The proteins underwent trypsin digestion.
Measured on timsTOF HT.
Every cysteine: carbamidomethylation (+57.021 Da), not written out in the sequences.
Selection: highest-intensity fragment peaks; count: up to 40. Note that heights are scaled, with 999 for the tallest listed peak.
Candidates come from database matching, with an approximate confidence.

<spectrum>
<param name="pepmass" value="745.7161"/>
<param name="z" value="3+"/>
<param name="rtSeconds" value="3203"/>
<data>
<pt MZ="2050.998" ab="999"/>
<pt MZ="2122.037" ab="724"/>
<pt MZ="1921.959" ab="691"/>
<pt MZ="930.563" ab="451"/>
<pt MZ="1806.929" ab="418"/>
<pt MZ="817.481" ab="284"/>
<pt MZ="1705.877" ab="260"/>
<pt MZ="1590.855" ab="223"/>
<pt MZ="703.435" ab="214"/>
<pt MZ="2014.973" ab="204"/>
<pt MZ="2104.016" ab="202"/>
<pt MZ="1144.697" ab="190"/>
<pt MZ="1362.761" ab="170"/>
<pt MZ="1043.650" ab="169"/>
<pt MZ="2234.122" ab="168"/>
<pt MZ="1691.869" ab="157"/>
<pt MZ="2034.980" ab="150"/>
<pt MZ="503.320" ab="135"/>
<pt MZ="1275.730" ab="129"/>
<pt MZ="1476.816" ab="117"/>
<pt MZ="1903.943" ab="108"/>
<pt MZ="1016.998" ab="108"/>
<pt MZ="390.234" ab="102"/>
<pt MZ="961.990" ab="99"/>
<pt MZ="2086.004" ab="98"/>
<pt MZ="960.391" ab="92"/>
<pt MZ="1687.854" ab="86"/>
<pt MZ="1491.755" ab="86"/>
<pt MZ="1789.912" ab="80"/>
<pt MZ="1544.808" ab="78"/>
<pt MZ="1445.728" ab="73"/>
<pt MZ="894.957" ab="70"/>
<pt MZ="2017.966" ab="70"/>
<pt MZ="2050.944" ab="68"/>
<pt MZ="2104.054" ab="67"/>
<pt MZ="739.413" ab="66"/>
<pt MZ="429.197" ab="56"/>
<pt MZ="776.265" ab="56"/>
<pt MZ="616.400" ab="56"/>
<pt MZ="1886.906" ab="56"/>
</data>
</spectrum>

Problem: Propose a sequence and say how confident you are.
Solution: LAEDTDNNSMTILNSLLKDK
Assignment confidence: firm

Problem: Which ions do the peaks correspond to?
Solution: {"390.234": "y3", "429.197": "b4", "503.320": "y4", "616.400": "y5", "703.435": "y6", "817.481": "y7", "894.957": "y16-H2O++", "930.563": "y8", "960.391": "b9", "1016.998": "y18-H2O++", "1043.650": "y9", "1144.697": "y10", "1275.730": "y11", "1362.761": "y12", "1476.816": "y13", "1590.855": "y14", "1687.854": "y15-H2O", "1705.877": "y15", "1789.912": "y16-NH3", "1806.929": "y16", "1903.943": "y17-H2O", "1921.959": "y17", "2050.998": "y18", "2104.016": "y19-H2O", "2122.037": "y19"}

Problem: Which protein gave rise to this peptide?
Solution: M13 family peptidase (D1632_14295, A0A3M7L7M8), residues 80 to 99; it is shared, with other genes numbering 1.